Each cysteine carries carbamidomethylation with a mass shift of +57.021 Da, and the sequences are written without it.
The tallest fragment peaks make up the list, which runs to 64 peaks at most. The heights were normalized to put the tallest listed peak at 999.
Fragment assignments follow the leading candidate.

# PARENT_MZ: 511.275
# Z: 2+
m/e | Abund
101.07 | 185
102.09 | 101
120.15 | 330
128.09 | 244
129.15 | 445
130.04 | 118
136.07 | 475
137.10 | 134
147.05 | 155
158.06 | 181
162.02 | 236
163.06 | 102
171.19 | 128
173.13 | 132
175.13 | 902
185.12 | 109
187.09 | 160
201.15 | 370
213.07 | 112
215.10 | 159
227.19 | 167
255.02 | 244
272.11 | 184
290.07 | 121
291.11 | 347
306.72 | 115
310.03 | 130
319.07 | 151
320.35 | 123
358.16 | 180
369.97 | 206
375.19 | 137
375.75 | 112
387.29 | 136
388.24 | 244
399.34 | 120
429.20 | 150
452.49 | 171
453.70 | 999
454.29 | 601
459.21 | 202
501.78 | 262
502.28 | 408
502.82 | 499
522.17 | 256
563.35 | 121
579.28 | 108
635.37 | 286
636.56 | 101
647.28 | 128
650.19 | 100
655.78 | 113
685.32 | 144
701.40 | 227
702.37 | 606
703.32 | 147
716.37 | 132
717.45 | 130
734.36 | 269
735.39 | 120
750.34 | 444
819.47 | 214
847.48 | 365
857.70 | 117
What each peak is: 120.15 -> Imm-F, 158.06 -> y1-NH3, 175.13 -> y1, 255.02 -> b2-NH3, 272.11 -> b2, 358.16 -> y3-NH3, 375.19 -> y3, 375.75 -> y6++, 387.29 -> b3, 453.70 -> y7++, 502.28 -> p-H2O++, 522.17 -> y4, 635.37 -> y5, 636.56 -> y5 M+1, 647.28 -> b5, 716.37 -> b6-H2O, 734.36 -> b6, 735.39 -> b6 M+1, 750.34 -> y6, 847.48 -> b7
Match: DRDLFSLR
Confidence in the match: 99%
Modifications: none
Formula: C44H72N14O14
Share of listed intensity explained: 40%
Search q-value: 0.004
Observed mass: 1020.535 Da
Order not shown by the fragments: none

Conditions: Sample: Arabidopsis thaliana. Recorded for this sample: material: seedlings (2-week-old); extract: anti-GFP immunoprecipitate. The proteins were cleaved with trypsin. Instrument = Orbitrap Fusion. Low-resolution MS/MS; allow 0.5 m/z on fragment masses.